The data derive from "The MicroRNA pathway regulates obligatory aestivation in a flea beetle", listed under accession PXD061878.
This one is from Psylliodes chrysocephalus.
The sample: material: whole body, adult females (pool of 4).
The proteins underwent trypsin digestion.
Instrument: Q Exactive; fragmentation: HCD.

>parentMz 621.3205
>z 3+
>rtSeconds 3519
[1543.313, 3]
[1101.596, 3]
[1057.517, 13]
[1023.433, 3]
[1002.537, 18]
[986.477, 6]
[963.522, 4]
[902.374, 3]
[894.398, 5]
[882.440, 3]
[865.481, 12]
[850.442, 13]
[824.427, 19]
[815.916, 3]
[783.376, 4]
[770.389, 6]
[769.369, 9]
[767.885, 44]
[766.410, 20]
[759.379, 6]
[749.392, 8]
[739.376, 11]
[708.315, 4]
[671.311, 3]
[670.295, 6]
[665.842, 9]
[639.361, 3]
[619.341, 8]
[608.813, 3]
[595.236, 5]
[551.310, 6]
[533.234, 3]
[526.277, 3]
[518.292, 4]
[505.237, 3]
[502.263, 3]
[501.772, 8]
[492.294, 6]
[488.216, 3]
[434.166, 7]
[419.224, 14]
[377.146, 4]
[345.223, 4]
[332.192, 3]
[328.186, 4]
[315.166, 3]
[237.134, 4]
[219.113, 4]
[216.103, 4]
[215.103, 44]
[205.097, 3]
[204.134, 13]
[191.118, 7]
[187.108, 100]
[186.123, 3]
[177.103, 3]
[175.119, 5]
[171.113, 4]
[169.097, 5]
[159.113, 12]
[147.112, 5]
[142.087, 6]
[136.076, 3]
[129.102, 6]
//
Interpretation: DVIGFNDVHVFTVSQGK, probability 99%
Formula: C84H128N22O26 | Monoisotopic mass: 1860.9370 Da | Matched intensity: 70% | From protein: Apolipophorin (PSYICH_LOCUS3168, A0A9P0CET2) | Protein's organism: Psylliodes chrysocephalus | Measured neutral mass: 1860.940 Da
Assignments: y1-H2O at 129.102; y1 at 147.112; internal IG at 171.113; internal GF-CO at 177.103; y2-H2O at 186.123; a2 at 187.108; y2 at 204.134; internal GF at 205.097; b2 at 215.103; internal VH at 237.134; y3-NH3 at 315.166; b3 at 328.186; y3 at 332.192; internal FND at 377.146; y4 at 419.224; internal GFND at 434.166; y9++ at 501.772; y5 at 518.292; y10++ at 551.310; y11++ at 608.813; y6 at 619.341; y12++ at 665.842; y13++ at 739.376; y14-NH3++ at 759.379; y7 at 766.410; y14++ at 767.885; y15-NH3++ at 815.916; y15++ at 824.427; y8 at 865.481; y9 at 1002.537; y10 at 1101.596
Likely co-fragmented peptide: SVASEMIFFGR (2+, m/z 622.31): y1 at 175.119; y4 at 526.277; y5 at 639.361; y8 at 986.477; y9 at 1057.517